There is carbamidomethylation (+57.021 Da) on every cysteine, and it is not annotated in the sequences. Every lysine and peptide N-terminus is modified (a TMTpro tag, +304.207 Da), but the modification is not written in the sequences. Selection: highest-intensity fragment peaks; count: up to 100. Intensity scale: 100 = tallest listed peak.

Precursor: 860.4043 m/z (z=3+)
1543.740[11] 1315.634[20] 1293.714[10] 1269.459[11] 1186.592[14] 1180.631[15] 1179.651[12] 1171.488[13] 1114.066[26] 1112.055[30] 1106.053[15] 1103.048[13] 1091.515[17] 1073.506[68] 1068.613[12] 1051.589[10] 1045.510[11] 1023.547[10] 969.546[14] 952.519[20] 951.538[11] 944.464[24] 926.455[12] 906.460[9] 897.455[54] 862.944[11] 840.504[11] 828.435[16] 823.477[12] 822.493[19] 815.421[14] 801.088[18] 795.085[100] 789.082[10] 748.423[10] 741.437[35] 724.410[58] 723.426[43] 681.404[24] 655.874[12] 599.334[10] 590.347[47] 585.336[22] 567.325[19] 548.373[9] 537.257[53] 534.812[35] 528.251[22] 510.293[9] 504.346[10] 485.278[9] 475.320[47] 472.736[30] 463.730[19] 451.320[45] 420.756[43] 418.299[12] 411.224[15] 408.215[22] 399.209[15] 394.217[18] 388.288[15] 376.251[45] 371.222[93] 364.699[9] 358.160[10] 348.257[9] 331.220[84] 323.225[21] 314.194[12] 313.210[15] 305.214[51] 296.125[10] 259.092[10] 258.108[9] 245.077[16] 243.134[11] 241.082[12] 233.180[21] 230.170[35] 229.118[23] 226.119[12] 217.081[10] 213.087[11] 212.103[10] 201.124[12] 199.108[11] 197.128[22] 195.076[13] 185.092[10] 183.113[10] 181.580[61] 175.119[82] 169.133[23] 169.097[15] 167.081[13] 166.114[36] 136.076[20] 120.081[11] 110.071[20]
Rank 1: AVDS[Phospho]S[Phospho]SEEIEVEVPVVDRR
How sure: fairly high
Formula: C96[13C]7H174N26[15N]2O44P2
Precursor mass error: +0.8 ppm
Share of listed intensity explained: 44%
Cleavages seen: 12 of 18
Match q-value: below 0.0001
Protein: Soluble lamin-associated protein of 75 kDa (FAM169A, Q9Y6X4)
Precursor neutral mass: 2578.191 Da
Assignments: [(175.119, "y1"), (331.220, "y2"), (166.114, "y2^2+"), (741.437, "y6"), (371.222, "y6^2+"), (840.504, "y7"), (420.756, "y7^2+"), (969.546, "y8"), (485.278, "y8^2+"), (1068.613, "y9"), (534.812, "y9^2+"), (599.334, "y10^2+"), (655.874, "y11^2+"), (828.435, "y14^2+"), (376.251, "b1"), (475.320, "b2"), (590.347, "b3"), (1269.459, "b8"), (313.210, "y2-H2O"), (314.194, "y2-NH3"), (723.426, "y6-H2O"), (724.410, "y6-NH3"), (822.493, "y7-H2O"), (823.477, "y7-NH3"), (951.538, "y8-H2O"), (952.519, "y8-NH3"), (1051.589, "y9-NH3"), (1179.651, "y10-H2O"), (1180.631, "y10-NH3"), (1293.714, "y11-NH3"), (862.944, "y15-H3PO4^2+"), (1171.488, "b8-H3PO4"), (348.257, "a1"), (358.160, "int. EVE"), (411.224, "int. PVVD"), (567.325, "int. PVVDR"), (305.214, "whole tag")]

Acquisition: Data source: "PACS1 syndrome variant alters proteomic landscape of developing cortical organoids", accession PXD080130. Organism: Homo sapiens. Organoids were sonicated and digested with trypsin on S-Traps, then labelled in five TMTpro 16-plexes with a pooled reference channel. Peptides were split for high-pH reverse-phase fractionation (8 fractions) and Fe-NTA phosphopeptide enrichment (5 fractions), then analysed on an Orbitrap Fusion Lumos. Proteins were subjected to digestion with trypsin. MS/MS on Orbitrap Fusion Lumos, fragmentation by HCD.